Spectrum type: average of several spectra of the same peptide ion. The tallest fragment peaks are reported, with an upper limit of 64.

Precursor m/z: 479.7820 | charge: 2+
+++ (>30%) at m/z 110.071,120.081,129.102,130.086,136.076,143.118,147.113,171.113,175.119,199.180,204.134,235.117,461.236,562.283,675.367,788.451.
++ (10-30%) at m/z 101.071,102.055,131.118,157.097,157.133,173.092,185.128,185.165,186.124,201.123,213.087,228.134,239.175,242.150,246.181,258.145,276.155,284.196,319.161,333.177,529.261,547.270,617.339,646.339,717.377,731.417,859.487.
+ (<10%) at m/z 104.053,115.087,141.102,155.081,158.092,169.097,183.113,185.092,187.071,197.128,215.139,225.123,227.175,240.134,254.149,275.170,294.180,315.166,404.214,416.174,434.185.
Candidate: VAIITGAGEK [0.99]
Modified residues: none; Formula: C42H75N11O14; Calculated monoisotopic mass: 957.5495 Da; Backbone bonds with an ion: 9 of 9; Protein match: Carnitinyl-CoA dehydratase (caiD, P31551); Protein positions: 49-58; Species: Escherichia coli; Order taken from the database: none
Ions assigned:
102.055 → immonium E
129.102 → y1-H2O
130.086 → y1-NH3
143.118 → a2
147.113 → y1
171.113 → b2
258.145 → y2-H2O
276.155 → y2
284.196 → b3
315.166 → y3-H2O
333.177 → y3
404.214 → y4
461.236 → y5
562.283 → y6
675.367 → y7
788.451 → y8
859.487 → y9

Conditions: The sample was prepared from Escherichia coli. Fragmentation type: HCD.